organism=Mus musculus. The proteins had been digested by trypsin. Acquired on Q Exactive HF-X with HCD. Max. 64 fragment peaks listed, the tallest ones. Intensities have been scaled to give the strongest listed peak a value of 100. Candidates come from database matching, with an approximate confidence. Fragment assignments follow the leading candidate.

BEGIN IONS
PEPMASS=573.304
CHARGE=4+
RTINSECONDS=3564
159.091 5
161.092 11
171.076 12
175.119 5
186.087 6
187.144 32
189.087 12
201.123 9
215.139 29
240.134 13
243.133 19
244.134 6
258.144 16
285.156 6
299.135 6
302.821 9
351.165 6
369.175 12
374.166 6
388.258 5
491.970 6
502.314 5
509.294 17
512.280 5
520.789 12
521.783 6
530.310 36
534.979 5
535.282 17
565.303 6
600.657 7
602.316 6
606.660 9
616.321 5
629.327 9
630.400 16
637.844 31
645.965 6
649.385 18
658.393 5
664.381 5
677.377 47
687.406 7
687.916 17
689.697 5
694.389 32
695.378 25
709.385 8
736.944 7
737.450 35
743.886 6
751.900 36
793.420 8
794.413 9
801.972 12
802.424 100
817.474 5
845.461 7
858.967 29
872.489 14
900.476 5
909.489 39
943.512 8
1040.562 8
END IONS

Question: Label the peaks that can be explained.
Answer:
175.12: y1
509.29: y9 2+
637.84: y11 2+
694.39: y12 2+
751.90: y13 2+
802.42: y14 2+
535.28: y14 3+
858.97: y15 2+
909.49: y16 2+
606.66: y16 3+
189.09: b2
374.17: b4
565.30: y10-NH3 2+
629.33: y11-NH3 2+
793.42: y14-H2O 2+
171.08: b2-H2O
299.14: b3-H2O
161.09: a2
186.09: internal QG
187.14: internal TL-CO
201.12: internal VT
215.14: internal TL
240.13: internal EK-H2O
258.14: internal EK
285.16: internal QGV

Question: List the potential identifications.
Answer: STQGVTLTDLQEAEKTIGRSR
Confidence: 0.99

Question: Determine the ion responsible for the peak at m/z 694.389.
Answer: The signal at m/z 694.389 corresponds to y12 2+, namely the last 12 residues (LQEAEKTIGRSR), charge 2+.

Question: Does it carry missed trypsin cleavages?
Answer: 2; cleavage was missed after K15 and R19.